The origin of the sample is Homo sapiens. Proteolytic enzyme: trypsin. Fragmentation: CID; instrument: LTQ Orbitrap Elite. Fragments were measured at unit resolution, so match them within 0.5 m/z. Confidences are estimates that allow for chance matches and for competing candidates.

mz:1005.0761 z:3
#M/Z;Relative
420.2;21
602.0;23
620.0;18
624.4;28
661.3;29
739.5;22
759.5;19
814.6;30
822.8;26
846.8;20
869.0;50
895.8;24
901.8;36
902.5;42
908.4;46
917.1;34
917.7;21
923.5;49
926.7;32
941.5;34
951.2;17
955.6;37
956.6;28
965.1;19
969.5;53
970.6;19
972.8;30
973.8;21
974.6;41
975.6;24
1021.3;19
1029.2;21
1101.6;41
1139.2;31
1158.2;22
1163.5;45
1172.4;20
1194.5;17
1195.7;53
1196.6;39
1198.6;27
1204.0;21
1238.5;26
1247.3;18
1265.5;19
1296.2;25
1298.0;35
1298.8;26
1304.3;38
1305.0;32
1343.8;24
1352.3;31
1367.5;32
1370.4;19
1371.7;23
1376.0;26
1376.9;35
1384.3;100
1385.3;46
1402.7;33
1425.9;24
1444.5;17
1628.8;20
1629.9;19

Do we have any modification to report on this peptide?
Yes. What should be reported: carbamidomethylation on C3, oxidation on M15 and carbamidomethylation on C17.

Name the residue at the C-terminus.
Lysine, i.e. K.

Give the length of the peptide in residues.
A total of 25 residues.

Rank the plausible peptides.
FVC(cam)NSGYKIEGDEEM(ox)HC(cam)SDDGFWSK
Reliability: confident

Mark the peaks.
420.2 -> y3, 620.0 -> y10++, 624.4 -> y5, 739.5 -> y6, 822.8 -> y13++, 908.4 -> y15++, 923.5 -> y23+++ or y8-H2O, 941.5 -> y8, 972.8 -> y16++, 1101.6 -> y9, 1194.5 -> y20-H2O++, 1195.7 -> b20++, 1198.6 -> b10, 1204.0 -> y20++, 1238.5 -> y10, 1247.3 -> y21++, 1304.3 -> y22++, 1384.3 -> y23++, 1628.8 -> b14, 1629.9 -> b14 isotope